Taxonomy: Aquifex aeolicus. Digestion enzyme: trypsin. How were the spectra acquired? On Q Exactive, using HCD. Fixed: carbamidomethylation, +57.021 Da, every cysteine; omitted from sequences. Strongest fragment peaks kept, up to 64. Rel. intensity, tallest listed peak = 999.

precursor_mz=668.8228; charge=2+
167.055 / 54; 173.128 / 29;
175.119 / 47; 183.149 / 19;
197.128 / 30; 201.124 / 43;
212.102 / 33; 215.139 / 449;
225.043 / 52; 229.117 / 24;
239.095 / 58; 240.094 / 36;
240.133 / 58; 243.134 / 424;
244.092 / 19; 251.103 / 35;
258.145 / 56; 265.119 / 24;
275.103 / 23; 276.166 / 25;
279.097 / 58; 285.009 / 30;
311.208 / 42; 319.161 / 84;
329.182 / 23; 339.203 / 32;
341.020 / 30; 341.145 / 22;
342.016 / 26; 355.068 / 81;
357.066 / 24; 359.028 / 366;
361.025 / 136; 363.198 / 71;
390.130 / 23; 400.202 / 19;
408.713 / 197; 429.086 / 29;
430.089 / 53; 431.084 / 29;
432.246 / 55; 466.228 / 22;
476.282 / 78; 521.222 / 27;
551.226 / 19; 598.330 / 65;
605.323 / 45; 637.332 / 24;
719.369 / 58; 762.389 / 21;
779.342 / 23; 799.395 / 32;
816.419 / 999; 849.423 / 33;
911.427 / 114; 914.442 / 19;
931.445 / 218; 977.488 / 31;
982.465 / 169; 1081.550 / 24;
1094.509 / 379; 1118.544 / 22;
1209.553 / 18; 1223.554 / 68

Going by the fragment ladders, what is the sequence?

From precursor m/z 668.8228 and charge 2+, the neutral mass comes to 1335.631 Da.

y ladder as read from the C-terminus, with water plus a proton (19.018) as the base:
y1 175.119: +156.101 = R
y2 276.166: +101.047 = T
y3 363.198: +87.032 = S
y4 476.282: +113.084 = L/I
y5 605.323: +129.041 = E
y6 719.369: +114.046 = N
y7 816.419: +97.050 = P
y8 931.445: +115.026 = D
y9 1094.509: +163.064 = Y
y10 1223.554: +129.045 = E
Mass difference, last y ion to MH+: 113.08 = L/I

b series from the N-terminal end, starting value H+ (1.007):
b2 243.134: +242.127 = a gap that may be E + L/I, or K + N (this step gives no order)
b4 521.222: +278.088 = a gap that may be D + Y, or M + M(+15.99) (this step gives no order)

Match = LEYDPNELSTR, mass (calc.) = 1335.631 Da. Caveat: nothing in these steps tells L from I.

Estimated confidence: 99%
Peak labels: 173.128: internal LS-CO; 175.119: y1; 201.124: internal LS; 212.102: internal PN; 215.139: a2; 243.134: b2; 244.092: internal NE; 251.103: internal YD-CO; 276.166: y2; 279.097: internal YD; 341.145: internal PNE; 363.198: y3; 400.202: y7-NH3²⁺; 408.713: y7²⁺; 466.228: y8²⁺; 476.282: y4; 521.222: b4; 605.323: y5; 719.369: y6; 799.395: y7-NH3; 816.419: y7; 931.445: y8; 1094.509: y9; 1223.554: y10